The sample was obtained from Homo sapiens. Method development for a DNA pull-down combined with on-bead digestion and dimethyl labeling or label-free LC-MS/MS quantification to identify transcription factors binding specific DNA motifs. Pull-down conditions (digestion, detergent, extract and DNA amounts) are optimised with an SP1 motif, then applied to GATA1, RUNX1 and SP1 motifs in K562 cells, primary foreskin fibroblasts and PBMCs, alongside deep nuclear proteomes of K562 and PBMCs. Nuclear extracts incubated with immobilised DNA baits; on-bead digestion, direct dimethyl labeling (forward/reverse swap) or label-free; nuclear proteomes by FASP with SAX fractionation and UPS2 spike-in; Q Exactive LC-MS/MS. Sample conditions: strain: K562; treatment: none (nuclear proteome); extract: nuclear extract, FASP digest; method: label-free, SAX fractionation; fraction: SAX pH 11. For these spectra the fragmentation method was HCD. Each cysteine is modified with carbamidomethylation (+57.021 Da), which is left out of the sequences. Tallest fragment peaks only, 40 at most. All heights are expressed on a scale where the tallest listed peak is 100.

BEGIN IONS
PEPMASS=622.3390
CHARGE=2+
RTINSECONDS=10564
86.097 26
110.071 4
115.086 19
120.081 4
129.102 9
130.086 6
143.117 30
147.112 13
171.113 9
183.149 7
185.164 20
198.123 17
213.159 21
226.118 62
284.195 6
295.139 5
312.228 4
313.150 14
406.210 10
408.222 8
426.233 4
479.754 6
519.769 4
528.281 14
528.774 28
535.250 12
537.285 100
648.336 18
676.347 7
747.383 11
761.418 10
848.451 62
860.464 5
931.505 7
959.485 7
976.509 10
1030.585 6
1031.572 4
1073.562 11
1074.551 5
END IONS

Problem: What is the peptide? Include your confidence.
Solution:
  GIPQSIIECVK, 99%

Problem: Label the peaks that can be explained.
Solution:
* 86.10 = imm. L/I
* 129.10 = y1-H2O
* 130.09 = y1-NH3
* 143.12 = a2
* 147.11 = y1
* 171.11 = b2
* 198.12 = int PQ-CO
* 226.12 = int PQ
* 295.14 = int PQS-H2O
* 313.15 = int PQS
* 406.21 = y3
* 426.23 = int IPQS
* 479.75 = y8-H2O(2+)
* 528.28 = y9-H2O(2+)
* 528.77 = y9-NH3(2+)
* 535.25 = y4
* 537.29 = y9(2+)
* 648.34 = y5
* 761.42 = y6
* 848.45 = y7
* 959.49 = y8-NH3
* 976.51 = y8
* 1073.56 = y9

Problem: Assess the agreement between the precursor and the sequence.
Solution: The error is -0.6 ppm relative to the theoretical m/z of 622.3394.

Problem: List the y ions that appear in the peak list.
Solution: y1, y3, y4, y5, y6, y7, y8 and y9.

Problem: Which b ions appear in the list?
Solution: b2.